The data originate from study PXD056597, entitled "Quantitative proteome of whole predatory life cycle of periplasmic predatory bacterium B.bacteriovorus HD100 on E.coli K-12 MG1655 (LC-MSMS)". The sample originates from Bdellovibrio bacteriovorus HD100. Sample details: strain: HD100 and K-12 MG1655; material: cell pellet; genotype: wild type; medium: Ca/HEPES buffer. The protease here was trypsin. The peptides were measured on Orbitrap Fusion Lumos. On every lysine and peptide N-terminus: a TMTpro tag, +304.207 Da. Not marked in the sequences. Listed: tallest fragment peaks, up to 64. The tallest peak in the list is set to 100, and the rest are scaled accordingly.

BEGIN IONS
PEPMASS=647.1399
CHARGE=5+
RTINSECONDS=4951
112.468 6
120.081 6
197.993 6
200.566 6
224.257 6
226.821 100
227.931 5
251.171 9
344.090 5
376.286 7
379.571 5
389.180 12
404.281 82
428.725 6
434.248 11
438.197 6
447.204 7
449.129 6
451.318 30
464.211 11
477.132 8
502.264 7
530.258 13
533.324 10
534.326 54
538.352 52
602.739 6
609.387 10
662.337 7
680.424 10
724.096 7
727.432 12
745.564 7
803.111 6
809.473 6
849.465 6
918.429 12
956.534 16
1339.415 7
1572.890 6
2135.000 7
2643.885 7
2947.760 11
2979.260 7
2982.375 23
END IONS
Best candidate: VPPEGTAPVGFEPYQYATDVEAASK (prob. 90%)
Modifications: only the fixed ones; Calculated monoisotopic mass: 3230.6633 Da; Cleavages seen: 8 of 24; From protein: Cytochrome c domain-containing protein (Bd1611, Q6MML6); Residues: 62-86; Species: Bdellovibrio bacteriovorus; Measured neutral mass: 3230.663 Da
Labelled peaks: y1+ = 451.318 | y2+ = 538.352 | y3+ = 609.387 | y4+ = 680.424 | y5+ = 809.473 | b1+ = 404.281 | b4+ = 727.432 | b7+ = 956.534 | a1+ = 376.286 | internal PYQ = 389.180 | internal QYAT = 464.211 | internal PVGFE = 530.258 | imm(F) = 120.081